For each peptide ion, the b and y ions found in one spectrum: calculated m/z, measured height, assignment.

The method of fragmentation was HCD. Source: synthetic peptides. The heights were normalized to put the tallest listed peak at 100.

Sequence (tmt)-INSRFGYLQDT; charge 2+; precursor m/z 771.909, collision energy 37
120.066 9 y1
235.092 6 y2
343.254 21 b1
363.151 6 y3
452.764 9 b6²⁺
457.297 12 b2
534.295 18 b7²⁺
544.329 6 b3
590.837 18 b8²⁺
654.867 29 b9²⁺
700.430 6 b4
712.380 100 b10²⁺
904.520 3 b6
1067.583 6 b7
1180.668 3 b8
1200.564 15 y10

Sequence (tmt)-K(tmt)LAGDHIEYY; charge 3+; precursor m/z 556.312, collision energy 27
182.081 18 y1
345.145 37 y2
472.302 31 b5²⁺
474.187 2 y3
540.832 100 b6²⁺
597.374 24 b7²⁺
661.895 49 b8²⁺
743.427 4 b9²⁺

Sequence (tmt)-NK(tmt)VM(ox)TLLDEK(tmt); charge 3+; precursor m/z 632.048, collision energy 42
344.213 24 b1
351.239 39 b2²⁺
376.276 56 y1
400.773 37 b3²⁺
474.291 13 b4²⁺
505.318 100 y2
524.815 12 b5²⁺
581.357 3 b6²⁺
620.345 55 y3
695.412 3 b8²⁺
701.471 12 b2
733.429 42 y4
800.539 10 b3
846.513 42 y5
947.575 20 b4
1518.860 11 b9

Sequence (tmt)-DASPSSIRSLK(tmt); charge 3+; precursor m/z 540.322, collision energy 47
345.197 64 b1
366.750 4 y4²⁺
376.276 65 y1
416.234 44 b2
423.292 4 y5²⁺
466.808 2 y6²⁺
489.360 26 y2
503.266 100 b3
510.324 2 y7²⁺
522.288 11 b8²⁺
558.851 10 y8²⁺
565.804 3 b9²⁺
576.392 46 y3
600.319 3 b4
602.367 5 y9²⁺
622.346 2 b10²⁺
637.885 20 y10²⁺
687.351 20 b5
774.383 20 b6
887.467 4 b7
1019.641 1 y7

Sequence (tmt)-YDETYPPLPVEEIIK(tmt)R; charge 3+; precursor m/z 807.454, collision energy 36
175.119 16 y1
379.776 10 y4²⁺
393.234 9 b1
444.297 11 y5²⁺
508.260 26 b2
508.819 2 y6²⁺
532.377 3 y2
558.353 2 y7²⁺
606.879 46 y8²⁺
637.303 17 b3
645.461 3 y3
663.421 2 y9²⁺
711.948 13 y10²⁺
738.351 55 b4
758.545 5 y4
760.474 65 y11²⁺
842.006 4 y12²⁺
887.588 8 y5
892.530 2 y13²⁺
901.414 100 b5
957.051 5 y14²⁺
998.467 5 b6
1014.564 4 y15²⁺
1016.630 10 y6
1115.699 7 y7
1123.622 6 b15²⁺
1208.604 14 b8
1212.751 69 y8
1325.835 7 y9
1422.888 21 y10
1519.941 19 y11

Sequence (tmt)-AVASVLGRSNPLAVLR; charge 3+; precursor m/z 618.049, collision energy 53
175.119 100 y1
286.200 2 y5²⁺
288.203 14 y2
301.207 57 b1
387.271 7 y3
400.276 40 b2
458.309 13 y4
471.313 43 b3
492.314 5 b8²⁺
513.314 2 y9²⁺
535.830 3 b9²⁺
558.345 50 b4
571.393 6 y5
592.851 33 b10²⁺
641.377 4 b11²⁺
657.413 16 b5
668.445 13 y6
697.919 3 b12²⁺
770.497 5 b6
782.488 4 y7
827.519 2 b7
869.520 5 y8
1281.748 1 b11

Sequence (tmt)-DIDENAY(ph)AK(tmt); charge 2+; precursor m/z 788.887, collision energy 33
345.197 52 b1
376.276 41 y1
447.313 25 y2
458.281 25 b2
573.308 100 b3
690.343 17 y3
702.351 28 b4
761.380 24 y4
816.394 25 b5
875.423 24 y5
887.431 16 b6
1004.465 23 y6
1119.492 20 y7
1130.460 14 b7
1201.498 11 b8
1232.576 16 y8

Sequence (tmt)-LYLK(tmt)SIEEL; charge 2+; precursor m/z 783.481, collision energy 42
132.102 5 y1
343.254 100 b1
488.833 39 b4²⁺
506.318 88 b2
532.349 60 b5²⁺
588.891 18 b6²⁺
619.402 47 b3
653.413 33 b7²⁺
717.934 14 b8²⁺
947.561 17 y6
976.660 3 b4
1060.645 8 y7
1063.692 2 b5
1223.708 12 y8

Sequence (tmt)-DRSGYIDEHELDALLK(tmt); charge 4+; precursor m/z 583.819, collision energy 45
251.153 2 b2²⁺
323.180 1 b4²⁺
345.197 6 b1
376.276 41 y1
404.711 4 b5²⁺
434.881 14 b9³⁺
461.253 5 b6²⁺
477.895 9 b10³⁺
489.360 37 y2
501.298 1 b2
515.590 2 b11³⁺
518.767 100 b7²⁺
553.932 9 b12³⁺
583.288 81 b8²⁺
602.444 10 y3
651.817 14 b9²⁺
673.481 7 y4
716.339 5 b10²⁺
788.508 6 y5
808.415 2 b5
830.394 4 b12²⁺
901.592 1 y6
921.499 1 b6
1036.526 8 b7
1165.569 4 b8